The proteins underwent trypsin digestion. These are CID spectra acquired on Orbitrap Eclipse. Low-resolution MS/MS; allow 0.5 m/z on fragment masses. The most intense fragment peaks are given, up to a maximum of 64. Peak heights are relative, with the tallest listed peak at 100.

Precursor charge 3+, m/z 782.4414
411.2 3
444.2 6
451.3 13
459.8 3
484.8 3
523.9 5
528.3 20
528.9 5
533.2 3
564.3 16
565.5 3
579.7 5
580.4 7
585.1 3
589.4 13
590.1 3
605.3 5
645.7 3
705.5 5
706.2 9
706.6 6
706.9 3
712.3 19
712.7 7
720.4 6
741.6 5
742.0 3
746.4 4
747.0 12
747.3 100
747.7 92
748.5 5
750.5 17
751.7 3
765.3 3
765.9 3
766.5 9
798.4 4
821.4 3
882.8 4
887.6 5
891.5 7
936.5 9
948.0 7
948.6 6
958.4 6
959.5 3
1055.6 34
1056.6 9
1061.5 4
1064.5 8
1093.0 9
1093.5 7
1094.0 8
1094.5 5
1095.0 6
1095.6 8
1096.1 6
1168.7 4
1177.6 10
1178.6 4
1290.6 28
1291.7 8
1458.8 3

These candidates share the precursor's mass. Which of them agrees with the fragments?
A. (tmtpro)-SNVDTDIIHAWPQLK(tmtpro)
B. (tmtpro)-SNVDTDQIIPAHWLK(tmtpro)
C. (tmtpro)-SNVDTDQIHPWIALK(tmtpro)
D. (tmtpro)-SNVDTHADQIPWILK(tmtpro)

It's B: (tmtpro)-SNVDTDQIIPAHWLK(tmtpro). Count the b and y ions that match: 10 for A, 22 for B, 15 for C and 9 for D.

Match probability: 0.99
Annotation:
ion	m/z
y1	451.3
y6²⁺	528.3
y2	564.3
y2+i	565.5
y7²⁺	585.1
b8²⁺	589.4
b3	605.3
y9²⁺	705.5
b4	720.4
y3	750.5
y3+i	751.7
b12²⁺	798.4
b5	821.4
y4	887.6
b13²⁺	891.5
b6	936.5
b14²⁺	948.0
y6	1055.6
y6+i	1056.6
b7	1064.5
y7	1168.7
b8	1177.6
b8+i	1178.6
b9	1290.6
b9+i	1291.7
b11	1458.8